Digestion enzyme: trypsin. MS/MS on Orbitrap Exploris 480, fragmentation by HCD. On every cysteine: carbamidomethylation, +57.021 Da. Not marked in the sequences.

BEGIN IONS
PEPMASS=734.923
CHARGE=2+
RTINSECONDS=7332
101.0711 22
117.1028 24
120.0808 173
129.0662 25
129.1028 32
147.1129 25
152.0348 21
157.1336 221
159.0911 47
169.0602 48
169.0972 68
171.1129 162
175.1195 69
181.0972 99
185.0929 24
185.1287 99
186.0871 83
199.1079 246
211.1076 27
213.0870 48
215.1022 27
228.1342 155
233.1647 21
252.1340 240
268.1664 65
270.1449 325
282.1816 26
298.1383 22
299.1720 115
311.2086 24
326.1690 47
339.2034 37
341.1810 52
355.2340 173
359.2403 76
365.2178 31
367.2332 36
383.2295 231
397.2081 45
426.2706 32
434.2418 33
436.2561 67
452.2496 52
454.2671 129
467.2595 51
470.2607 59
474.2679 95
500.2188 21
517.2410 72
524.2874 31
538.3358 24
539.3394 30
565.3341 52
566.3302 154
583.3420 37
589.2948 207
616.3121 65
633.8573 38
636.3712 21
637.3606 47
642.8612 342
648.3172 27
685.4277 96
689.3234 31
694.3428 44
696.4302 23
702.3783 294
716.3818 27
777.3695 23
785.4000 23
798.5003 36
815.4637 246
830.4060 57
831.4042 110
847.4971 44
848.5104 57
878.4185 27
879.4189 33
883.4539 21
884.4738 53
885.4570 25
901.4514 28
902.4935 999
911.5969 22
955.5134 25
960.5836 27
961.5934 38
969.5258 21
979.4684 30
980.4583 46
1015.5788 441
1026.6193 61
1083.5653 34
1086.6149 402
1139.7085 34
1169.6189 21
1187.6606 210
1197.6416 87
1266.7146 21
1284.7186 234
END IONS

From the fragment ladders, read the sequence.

Charge 2+ and m/z 734.923 put the neutral mass of the precursor at 1467.831 Da.

The y series goes from the C-terminus, and its starting value is water plus a proton (19.018):
y1 175.1195: +156.1017 = R
y3 359.2403: +184.1208 = a gap that fits A + L/I (order open)
y4 474.2679: +115.0276 = D
y5 589.2948: +115.0269 = D
y6 702.3783: +113.0835 = L/I
y7 815.4637: +113.0854 = L/I
y8 902.4935: +87.0298 = S
y9 1015.5788: +113.0853 = L/I
y10 1086.6149: +71.0361 = A
y11 1187.6606: +101.0457 = T
y12 1284.7186: +97.0580 = P
From the final y ion to the full peptide (MH+): 184.12 = a gap that fits A + L/I (order open)

b-ion series, N-terminus onward, starting at 1.007 (a proton):
b2 185.1287: +184.1214 = a gap that fits A + L/I (order open)
b3 282.1816: +97.0529 = P
b4 383.2295: +101.0479 = T
b5 454.2671: +71.0376 = A

That gives <gap 184.1214>PTALSLLDD<gap 184.1208>R; these steps do not settle the rest. Mass does not tell L from I, so L stands for either.

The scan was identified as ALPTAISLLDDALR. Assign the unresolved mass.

- AL: calculated 184.121, observed 184.1214
- AL: calculated 184.121, observed 184.1208
Total: 1467.830 Da calculated, 1467.831 Da from the precursor.

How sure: confident, 99%
Fragment annotation: a2 (157.13), PT-CO internal (171.11), y1 (175.12), PT-H2O internal (181.10), b2 (185.13), PT internal (199.11), PTA-H2O internal (252.13), PTA internal (270.14), b3 (282.18), a4 (355.23), y3 (359.24), b4-H2O (365.22), b4 (383.23), a5 (426.27), b5-H2O (436.26), b5 (454.27), PTAIS internal (470.26), y4 (474.27), PTAISL internal (583.34), y5 (589.29), y12-H2O^2+ (633.86), b7-H2O (636.37), y12^2+ (642.86), y6 (702.38), y7 (815.46), y8 (902.49), y9 (1015.58), y10 (1086.61), y11 (1187.66), y12-H2O (1266.71), y12 (1284.72)
Likely also present: GQPDIAPEAWIDLLPDVVKK, 3+, precursor 735.41. Ions: y1 (147.11), b2 (186.09), y6 (685.43), b9 (879.42), y8 (911.60), y9 (1026.62), y10 (1139.71)